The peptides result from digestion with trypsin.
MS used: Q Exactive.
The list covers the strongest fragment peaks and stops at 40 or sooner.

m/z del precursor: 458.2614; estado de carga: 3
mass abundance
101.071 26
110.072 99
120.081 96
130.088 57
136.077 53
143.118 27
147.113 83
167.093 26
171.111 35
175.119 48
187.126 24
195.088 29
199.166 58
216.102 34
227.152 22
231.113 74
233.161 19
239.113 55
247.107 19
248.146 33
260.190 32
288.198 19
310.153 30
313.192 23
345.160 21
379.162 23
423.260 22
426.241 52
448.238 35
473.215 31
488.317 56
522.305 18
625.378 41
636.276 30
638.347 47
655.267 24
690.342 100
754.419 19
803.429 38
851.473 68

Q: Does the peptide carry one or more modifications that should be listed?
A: The answer is no.

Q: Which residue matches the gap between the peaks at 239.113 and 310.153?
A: Gap 71.040: alanine (A), residue mass 71.037.

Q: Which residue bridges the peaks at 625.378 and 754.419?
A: Delta = 129.041; match: glutamate (E) (residue mass 129.043).

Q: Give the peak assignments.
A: 110.072 [imm. H]; 175.119 [y1]; 239.113 [b2]; 310.153 [b3]; 313.192 [y5(2+)]; 426.241 [y7(2+)]; 488.317 [y4]; 522.305 [b5]; 625.378 [y5]; 754.419 [y6]; 851.473 [y7]

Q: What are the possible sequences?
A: THAVLPEHSLLR (99%)